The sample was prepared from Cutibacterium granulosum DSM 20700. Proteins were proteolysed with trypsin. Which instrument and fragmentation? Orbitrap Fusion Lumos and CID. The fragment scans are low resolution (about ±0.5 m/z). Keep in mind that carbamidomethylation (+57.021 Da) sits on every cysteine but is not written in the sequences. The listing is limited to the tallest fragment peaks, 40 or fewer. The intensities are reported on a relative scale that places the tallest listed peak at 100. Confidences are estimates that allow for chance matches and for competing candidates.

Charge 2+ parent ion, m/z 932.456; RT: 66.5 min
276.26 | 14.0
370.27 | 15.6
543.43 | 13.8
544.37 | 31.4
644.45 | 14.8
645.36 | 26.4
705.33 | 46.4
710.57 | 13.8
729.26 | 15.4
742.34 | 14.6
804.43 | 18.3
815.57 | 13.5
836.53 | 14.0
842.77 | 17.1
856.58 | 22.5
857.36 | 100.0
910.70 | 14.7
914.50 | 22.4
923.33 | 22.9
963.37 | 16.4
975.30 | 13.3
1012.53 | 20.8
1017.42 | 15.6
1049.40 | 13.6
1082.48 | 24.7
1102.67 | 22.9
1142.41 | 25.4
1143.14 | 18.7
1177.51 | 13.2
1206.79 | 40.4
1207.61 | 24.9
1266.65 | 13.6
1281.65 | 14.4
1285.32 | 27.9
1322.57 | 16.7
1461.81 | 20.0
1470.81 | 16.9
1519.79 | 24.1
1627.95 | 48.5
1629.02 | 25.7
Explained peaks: {"y6": 742.34, "y9 +GAF": 1017.42, "y12 +GTF": 1322.57, "y15 +GTF": 1627.95, "b10": 975.30, "b14": 1519.79, "b3-H2O": 276.26, "precursor-H2O 2+": 923.33, "y15 isotope": 1629.02}
Assignment: HVGTFGTFGAFSFYPTK (fairly confident)
Mods: none | Backbone bonds with an ion: 6 of 16 | Measured neutral mass: 1862.897 Da | Residues whose order the peaks leave open: H1-V2, G3-F5, G6-F8, G9-A10, S12-Y14, P15-K17